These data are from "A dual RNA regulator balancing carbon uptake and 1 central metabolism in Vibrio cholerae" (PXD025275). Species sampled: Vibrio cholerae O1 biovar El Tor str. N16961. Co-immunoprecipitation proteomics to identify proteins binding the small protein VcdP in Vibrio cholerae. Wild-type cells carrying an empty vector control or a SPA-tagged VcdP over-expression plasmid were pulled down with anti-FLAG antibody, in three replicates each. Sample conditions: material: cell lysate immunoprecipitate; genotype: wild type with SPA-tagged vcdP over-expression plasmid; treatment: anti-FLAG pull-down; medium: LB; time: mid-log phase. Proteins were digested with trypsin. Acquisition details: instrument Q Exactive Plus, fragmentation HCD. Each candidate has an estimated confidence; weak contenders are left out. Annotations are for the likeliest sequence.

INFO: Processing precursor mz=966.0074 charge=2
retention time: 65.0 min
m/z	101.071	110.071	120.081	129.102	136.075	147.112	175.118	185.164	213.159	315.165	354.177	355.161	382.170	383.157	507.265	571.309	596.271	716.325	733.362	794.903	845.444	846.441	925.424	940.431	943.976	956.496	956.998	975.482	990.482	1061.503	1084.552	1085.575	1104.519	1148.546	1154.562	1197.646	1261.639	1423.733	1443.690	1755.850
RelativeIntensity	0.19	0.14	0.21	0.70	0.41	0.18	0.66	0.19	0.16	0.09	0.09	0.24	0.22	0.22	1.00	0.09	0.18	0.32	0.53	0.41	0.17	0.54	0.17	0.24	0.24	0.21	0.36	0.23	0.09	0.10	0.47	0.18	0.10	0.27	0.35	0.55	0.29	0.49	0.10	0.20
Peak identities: 175.118 [y1+], 990.482 [y8+], 1061.503 [y9+], 1148.546 [y10+], 1261.639 [y11+], 794.903 [y14++], 571.309 [b5+], 956.998 [precursor-H2O++], 101.071 [imm(Q)]
Ranking:
  KVDVEVISATELSEQQR (0.90)
Chemical formula: C81H139N23O31
Calculated mass: 1930.0007 Da
Share of listed intensity explained: 21%
Backbone bonds with an ion: 7 of 16
Taxon: Vibrio cholerae
Precursor neutral mass: 1930.000 Da
Probable co-eluting peptide: VIEQTVREELPEGFQR/2 at m/z 965.51, with 213.159 [b2+], 507.265 [y4+], 733.362 [y6+], 846.441 [y7+], 975.482 [y8+], 1084.552 [b9+], 1197.646 [b10+], 1423.733 [b12+]